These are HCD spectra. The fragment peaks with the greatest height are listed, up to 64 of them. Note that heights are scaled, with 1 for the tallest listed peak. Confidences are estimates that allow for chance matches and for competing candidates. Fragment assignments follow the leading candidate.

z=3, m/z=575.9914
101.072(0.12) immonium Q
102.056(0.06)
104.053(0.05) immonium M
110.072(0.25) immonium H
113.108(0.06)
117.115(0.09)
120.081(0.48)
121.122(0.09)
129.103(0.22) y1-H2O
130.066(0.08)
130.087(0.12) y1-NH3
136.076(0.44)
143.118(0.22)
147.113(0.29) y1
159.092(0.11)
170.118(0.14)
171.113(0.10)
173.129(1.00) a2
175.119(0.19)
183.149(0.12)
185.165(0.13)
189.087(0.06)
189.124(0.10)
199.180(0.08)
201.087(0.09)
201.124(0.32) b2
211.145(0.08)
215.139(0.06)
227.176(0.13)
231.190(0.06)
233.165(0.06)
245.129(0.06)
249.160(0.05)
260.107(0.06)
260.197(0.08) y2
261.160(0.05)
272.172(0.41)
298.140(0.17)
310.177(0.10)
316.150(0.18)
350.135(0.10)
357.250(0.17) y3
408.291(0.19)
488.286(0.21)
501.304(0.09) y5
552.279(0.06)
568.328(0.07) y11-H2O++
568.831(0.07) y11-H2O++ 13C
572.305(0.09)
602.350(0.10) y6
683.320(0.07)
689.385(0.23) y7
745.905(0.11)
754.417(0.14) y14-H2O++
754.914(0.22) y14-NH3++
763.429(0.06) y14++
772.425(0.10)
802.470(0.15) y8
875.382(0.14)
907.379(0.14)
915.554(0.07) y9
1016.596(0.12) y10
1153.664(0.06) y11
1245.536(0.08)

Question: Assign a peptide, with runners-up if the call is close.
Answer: SLQMLHTILSTGSPLK
P(correct): 0.99

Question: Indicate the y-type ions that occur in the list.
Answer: y1, y2, y3, y5, y6, y7, y8, y9, y10, y11 and y14.

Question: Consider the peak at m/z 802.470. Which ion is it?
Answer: The annotation at m/z 802.470 is y8, which stands for the last 8 residues (LSTGSPLK), charge 1+.

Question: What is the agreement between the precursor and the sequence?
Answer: The error is +1.7 ppm, given a calculated m/z of 575.9904.

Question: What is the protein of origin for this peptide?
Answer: Acetoacetyl-CoA synthetase (AACS, Q86V21), residues 400 to 415.